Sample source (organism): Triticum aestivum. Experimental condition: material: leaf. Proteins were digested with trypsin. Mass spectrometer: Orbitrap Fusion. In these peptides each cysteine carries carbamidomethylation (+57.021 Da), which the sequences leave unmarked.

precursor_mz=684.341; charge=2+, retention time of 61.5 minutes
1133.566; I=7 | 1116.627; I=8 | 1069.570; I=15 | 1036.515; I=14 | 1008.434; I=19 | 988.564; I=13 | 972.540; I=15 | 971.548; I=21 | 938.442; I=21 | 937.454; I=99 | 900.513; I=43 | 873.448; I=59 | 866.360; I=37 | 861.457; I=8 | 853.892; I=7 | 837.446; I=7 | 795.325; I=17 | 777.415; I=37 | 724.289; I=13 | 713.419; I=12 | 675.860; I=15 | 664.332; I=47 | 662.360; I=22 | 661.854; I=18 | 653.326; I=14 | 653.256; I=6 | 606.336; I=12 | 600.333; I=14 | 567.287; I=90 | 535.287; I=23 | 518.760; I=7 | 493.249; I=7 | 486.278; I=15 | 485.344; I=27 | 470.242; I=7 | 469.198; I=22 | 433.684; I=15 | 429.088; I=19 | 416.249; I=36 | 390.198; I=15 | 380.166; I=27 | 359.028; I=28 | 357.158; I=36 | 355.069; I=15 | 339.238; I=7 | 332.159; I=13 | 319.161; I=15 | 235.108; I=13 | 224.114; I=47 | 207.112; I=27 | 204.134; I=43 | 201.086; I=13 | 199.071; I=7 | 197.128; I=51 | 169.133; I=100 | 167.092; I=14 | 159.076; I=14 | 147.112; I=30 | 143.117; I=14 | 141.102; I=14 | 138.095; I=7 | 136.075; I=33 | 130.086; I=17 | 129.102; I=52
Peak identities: 147.112 y1 +K; 416.249 y4 +PTA; 664.332 y6 +TM[Oxidation]; 777.415 y7 +I; 937.454 y8 +C; 1036.515 y9 +V; 518.760 y9++; 1133.566 y10 +P; 567.287 y10++; 235.108 b2 +YA; 332.159 b3 +P; 129.102 y1-H2O; 130.086 y1-NH3; 600.333 y6-CH4SO; 713.419 y7-CH4SO; 873.448 y8-CH4SO; 1069.570 y10-CH4SO; 535.287 y10-CH4SO++; 207.112 a2; 357.158 int PVC; 470.242 int PVCI; 136.075 Imm-Y
Top hit: YAPVCITM[Oxidation]PTAK (confidence 99%)
Calculated monoisotopic mass: 1366.6625 Da; Bond coverage: 7 of 11; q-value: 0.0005; Neutral mass: 1366.667 Da